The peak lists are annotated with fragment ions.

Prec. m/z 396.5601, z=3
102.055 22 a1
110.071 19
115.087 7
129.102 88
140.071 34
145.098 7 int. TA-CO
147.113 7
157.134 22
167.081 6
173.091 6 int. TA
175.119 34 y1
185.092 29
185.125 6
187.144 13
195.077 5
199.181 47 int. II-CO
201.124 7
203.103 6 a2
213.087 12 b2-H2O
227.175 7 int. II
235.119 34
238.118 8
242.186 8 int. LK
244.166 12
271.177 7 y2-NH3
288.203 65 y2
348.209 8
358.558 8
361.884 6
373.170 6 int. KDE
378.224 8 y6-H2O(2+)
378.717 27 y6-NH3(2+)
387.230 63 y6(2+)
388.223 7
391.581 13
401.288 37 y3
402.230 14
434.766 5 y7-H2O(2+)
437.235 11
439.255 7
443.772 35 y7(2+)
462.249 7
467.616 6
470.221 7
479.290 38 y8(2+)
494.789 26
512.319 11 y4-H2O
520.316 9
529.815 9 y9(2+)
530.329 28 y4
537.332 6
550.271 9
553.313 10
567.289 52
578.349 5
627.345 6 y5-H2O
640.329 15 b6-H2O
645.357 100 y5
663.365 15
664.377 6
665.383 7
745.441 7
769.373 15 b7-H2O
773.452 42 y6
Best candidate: ETALKDEIIR - 0.99
Modifications: none; Formula: C51H90N14O18; Intensity explained: 55%; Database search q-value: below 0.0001; Protein match: Uncharacterized protein (Amuc_1274, B2URL4); Species: Akkermansia muciniphila; Stretches of unproven order: none

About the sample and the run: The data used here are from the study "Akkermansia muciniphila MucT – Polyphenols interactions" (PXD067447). Sample origin: Akkermansia muciniphila ATCC BAA-835. Experimental condition: strain: MucT (ATCC BAA-835); material: cells; medium: basal medium; treatment: vehicle control; time: 21 h. Digested with trypsin. Fragmentation: HCD; instrument: Orbitrap Exploris 480.